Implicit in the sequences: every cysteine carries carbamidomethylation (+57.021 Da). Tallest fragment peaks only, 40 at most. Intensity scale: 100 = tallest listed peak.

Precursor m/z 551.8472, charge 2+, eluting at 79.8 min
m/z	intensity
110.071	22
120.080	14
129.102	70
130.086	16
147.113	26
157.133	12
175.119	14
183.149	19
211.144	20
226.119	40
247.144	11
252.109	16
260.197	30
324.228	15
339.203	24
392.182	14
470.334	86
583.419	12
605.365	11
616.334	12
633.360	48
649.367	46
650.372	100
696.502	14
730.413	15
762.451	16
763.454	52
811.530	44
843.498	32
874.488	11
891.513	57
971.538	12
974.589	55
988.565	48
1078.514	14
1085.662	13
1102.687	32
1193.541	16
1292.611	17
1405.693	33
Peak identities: {"y1 +K": 147.113, "y2 +L": 260.197, "y4 +PI": 470.334, "y5 +L": 583.419, "y6 +L": 696.502, "y7 +D": 811.530, "y8 +Y": 974.589, "b5": 633.360, "b6 +P": 730.413, "b7 +I": 843.498, "y1-H2O": 129.102, "y1-NH3": 130.086, "b5-NH3": 616.334, "a5": 605.365, "parent": 1102.687, "internal-LLP": 324.228, "internal-YDL": 392.182}
Call: KYDLLPILK (0.99)
PTMs: none; Formula: C54H91N11O13; Calculated mass: 1101.6798 Da; Cleavages seen: 8 of 8; Neutral mass: 1101.680 Da

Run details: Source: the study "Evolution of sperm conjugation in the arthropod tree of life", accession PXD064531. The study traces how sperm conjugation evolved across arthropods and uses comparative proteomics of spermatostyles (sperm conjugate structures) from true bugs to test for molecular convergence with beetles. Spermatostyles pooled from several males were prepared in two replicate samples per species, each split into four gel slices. Sample details: organism: Cuerna striata; material: spermatostyles (pooled from several males); extract: SDS-PAGE gel slice, in-gel tryptic digest; fraction: gel slice 2. The enzyme used for digestion was trypsin. The measurements were made on Orbitrap Fusion Lumos.